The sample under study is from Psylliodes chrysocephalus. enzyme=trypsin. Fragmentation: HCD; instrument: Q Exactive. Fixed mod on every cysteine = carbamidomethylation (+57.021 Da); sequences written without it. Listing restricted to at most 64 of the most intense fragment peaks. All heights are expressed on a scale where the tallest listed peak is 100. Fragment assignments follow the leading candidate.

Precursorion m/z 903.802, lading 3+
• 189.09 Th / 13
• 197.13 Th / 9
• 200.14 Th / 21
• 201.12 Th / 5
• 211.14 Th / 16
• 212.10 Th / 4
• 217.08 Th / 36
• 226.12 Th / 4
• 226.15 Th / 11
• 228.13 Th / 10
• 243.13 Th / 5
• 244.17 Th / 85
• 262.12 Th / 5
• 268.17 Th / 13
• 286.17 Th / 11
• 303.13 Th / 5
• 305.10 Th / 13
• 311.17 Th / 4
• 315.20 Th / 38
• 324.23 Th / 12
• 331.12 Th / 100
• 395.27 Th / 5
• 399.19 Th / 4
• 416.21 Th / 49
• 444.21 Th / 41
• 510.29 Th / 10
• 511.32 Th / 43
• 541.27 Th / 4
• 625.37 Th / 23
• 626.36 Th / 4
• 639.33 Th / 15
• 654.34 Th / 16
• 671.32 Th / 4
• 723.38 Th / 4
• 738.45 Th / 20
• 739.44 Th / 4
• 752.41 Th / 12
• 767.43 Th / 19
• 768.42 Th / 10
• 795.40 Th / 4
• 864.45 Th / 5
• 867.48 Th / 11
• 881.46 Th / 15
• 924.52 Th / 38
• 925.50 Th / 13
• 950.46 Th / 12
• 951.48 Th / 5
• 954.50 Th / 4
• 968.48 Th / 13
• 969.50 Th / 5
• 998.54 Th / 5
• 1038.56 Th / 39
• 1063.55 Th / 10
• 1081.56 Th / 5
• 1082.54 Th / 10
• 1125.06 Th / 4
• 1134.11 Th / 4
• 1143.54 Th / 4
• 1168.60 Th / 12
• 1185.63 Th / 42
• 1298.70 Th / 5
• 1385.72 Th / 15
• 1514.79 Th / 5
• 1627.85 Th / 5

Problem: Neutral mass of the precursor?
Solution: Neutral mass = 3 × (m/z − 1.00728) = 2708.384 Da.

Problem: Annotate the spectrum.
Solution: [(244.17, "y2"), (315.20, "y3"), (511.32, "y5"), (625.37, "y6"), (738.45, "y7"), (924.52, "y9"), (1038.56, "y10"), (1185.63, "y11"), (1514.79, "y14"), (217.08, "b2"), (331.12, "b3"), (444.21, "b4"), (541.27, "b5"), (654.34, "b6"), (767.43, "b7"), (1082.54, "b10"), (226.15, "y2-H2O"), (1168.60, "y11-NH3"), (189.09, "a2"), (303.13, "a3"), (416.21, "a4"), (197.13, "int. PV"), (200.14, "int. NI-CO"), (201.12, "int. SL"), (211.14, "int. IP"), (212.10, "int. NP"), (228.13, "int. NI"), (243.13, "int. EL"), (262.12, "int. FN"), (268.17, "int. PVA"), (311.17, "int. NPV"), (324.23, "int. IPL"), (395.27, "int. PLIA"), (510.29, "int. PLIAD"), (639.33, "int. PLIADE")]

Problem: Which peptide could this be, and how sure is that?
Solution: SENIPLIADELESLFNGELNPVAPK (almost certain)

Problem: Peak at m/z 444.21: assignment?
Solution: m/z 444.21 is b4: the first 4 residues (SENI), charge 1+.

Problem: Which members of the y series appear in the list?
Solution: y2, y3, y5, y6, y7, y9, y10, y11 and y14.

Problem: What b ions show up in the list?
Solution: b2, b3, b4, b5, b6, b7 and b10.